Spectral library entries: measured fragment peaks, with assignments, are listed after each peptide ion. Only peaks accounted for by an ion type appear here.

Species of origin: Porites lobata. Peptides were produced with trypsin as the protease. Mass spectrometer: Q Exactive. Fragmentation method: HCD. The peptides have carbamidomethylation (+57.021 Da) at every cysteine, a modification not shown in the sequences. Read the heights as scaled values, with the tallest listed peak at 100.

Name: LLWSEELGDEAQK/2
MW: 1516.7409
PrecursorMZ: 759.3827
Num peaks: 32
129.102 6 y1-H2O
130.086 5 y1-NH3
147.113 12 y1
159.092 100 W immonium
199.180 49 a2
217.082 4 internal SE
227.175 21 b2
243.134 3 internal EL
246.124 5 internal WS-CO
256.108 3 internal WS-H2O
257.161 4 y2-H2O
258.145 5 y2-NH3
272.175 4 internal LW-CO
274.119 9 internal WS
275.171 8 y2
300.170 8 internal LW
346.124 4 internal SEE
346.208 11 y3
413.255 5 b3
459.208 3 internal SEEL
475.251 14 y4
500.285 4 b4
590.278 5 y5
646.295 5 y11 2+
647.299 42 y6
871.416 6 y8-H2O
889.426 16 y8
1000.465 3 y9-H2O
1018.468 17 y9
1087.487 3 y10-H2O
1105.500 38 y10
1291.579 22 y11
How sure: fairly confident

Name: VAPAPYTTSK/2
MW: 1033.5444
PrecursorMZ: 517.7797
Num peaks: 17
72.081 75 V immonium
84.081 14 K-NH3 immonium
129.102 31 y1-H2O
130.086 9 y1-NH3
136.076 24 Y immonium
143.118 47 a2
147.113 31 y1
171.113 39 b2
234.145 6 y2
240.134 5 internal APA
291.149 6 y5-H2O 2+
348.682 64 y6 2+
432.727 49 y8 2+
436.240 9 y4
696.356 100 y6
767.394 17 y7
864.446 23 y8
How sure: confident